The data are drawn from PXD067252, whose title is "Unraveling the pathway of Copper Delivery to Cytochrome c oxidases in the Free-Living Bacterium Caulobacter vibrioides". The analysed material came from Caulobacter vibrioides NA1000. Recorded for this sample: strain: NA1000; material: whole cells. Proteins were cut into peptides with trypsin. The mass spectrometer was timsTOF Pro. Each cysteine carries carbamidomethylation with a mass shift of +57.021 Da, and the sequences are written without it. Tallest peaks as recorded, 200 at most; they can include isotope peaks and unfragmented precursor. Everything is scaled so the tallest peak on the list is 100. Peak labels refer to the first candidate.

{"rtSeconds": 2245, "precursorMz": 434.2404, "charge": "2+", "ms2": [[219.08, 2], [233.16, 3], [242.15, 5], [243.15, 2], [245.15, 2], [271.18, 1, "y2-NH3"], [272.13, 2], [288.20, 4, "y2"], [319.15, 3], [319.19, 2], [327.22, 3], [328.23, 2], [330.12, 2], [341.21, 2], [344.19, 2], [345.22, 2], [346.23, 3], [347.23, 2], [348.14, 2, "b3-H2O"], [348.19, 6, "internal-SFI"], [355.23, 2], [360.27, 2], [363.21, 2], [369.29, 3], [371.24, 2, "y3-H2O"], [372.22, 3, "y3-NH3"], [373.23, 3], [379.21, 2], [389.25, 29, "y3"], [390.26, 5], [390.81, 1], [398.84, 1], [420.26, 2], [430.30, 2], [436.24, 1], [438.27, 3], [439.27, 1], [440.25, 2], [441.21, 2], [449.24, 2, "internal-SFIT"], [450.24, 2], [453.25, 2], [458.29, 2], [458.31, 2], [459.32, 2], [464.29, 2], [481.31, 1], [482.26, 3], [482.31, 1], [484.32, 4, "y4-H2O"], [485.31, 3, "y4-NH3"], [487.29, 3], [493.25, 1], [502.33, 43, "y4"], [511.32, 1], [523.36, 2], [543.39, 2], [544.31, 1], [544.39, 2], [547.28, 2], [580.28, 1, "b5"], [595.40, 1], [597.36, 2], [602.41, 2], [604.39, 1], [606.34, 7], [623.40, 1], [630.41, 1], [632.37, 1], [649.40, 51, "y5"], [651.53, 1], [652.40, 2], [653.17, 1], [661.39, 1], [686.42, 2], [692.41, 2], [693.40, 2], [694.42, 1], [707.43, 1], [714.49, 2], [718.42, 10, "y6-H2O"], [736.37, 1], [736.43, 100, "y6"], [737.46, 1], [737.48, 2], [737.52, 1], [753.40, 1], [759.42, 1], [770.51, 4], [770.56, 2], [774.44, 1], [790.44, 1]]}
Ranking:
- MSFITLR [high]
Monoisotopic mass: 866.4684 Da; Species: Caulobacter vibrioides